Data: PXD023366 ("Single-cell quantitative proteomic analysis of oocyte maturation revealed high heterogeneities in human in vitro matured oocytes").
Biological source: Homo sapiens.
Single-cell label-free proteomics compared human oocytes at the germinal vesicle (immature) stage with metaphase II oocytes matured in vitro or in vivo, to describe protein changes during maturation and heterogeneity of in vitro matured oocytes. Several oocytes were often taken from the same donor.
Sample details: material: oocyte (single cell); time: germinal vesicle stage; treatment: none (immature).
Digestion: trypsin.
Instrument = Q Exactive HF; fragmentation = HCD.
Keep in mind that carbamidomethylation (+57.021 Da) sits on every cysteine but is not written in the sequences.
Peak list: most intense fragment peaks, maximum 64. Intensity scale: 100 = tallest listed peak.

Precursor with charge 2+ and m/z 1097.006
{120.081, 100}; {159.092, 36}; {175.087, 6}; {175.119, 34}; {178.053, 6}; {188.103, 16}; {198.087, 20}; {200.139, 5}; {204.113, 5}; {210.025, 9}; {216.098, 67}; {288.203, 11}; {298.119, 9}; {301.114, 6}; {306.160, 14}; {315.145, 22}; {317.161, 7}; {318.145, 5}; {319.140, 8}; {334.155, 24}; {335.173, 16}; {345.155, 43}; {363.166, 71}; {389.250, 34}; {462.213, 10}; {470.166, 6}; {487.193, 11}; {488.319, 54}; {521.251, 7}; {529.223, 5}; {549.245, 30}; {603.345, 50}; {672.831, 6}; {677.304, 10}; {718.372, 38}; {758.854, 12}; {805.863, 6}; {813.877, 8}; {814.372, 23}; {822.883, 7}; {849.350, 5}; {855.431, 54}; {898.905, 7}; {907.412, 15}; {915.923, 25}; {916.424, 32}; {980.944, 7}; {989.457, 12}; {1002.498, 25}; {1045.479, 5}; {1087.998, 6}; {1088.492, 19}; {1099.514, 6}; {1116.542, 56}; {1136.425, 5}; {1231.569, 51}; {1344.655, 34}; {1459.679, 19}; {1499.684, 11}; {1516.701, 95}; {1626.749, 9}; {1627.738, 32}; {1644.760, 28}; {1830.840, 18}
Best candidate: NTFWQGDIDNFHDDVTLR
Assignment confidence: 0.99
Elemental formula: C97H137N27O32
Bonds covered: 16 of 17
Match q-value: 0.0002
From protein: NACHT, LRR and PYD domains-containing protein 7 (NLRP7, Q8WX94)
Species: Homo sapiens
Observed mass: 2191.997 Da
Order not fixed by the main ion series: N1-T2
Matched peaks:
mz,ion
120.081,imm. F
1516.701,y13
363.166,b3
216.098,b2
1116.542,y9
488.319,y4
855.431,y7
1231.569,y10
603.345,y5
345.155,b3-H2O
718.372,y6
159.092,imm. W
1344.655,y11
175.119,y1
389.250,y3
1627.738,y14-NH3
916.424,y15++ iso1
549.245,b4
1644.760,y14
915.923,y15++
1002.498,y8
334.155,internal FW
814.372,y14-NH3++
315.145,internal WQ
198.087,b2-H2O
1459.679,y12
1088.492,precursor-NH3++
1830.840,y15
335.173,a3
188.103,a2
907.412,y15-NH3++
306.160,internal FW-CO
989.457,y16++
758.854,y13++
487.193,internal WQGD
288.203,y2
1499.684,y13-NH3
677.304,b5
462.213,internal FWQ
1626.749,y14-H2O
813.877,y14-H2O++
521.251,a4
822.883,y14++
980.944,y16-NH3++
672.831,y11++
1099.514,y9-NH3
301.114,internal QGD
1087.998,precursor-H2O++
849.350,b7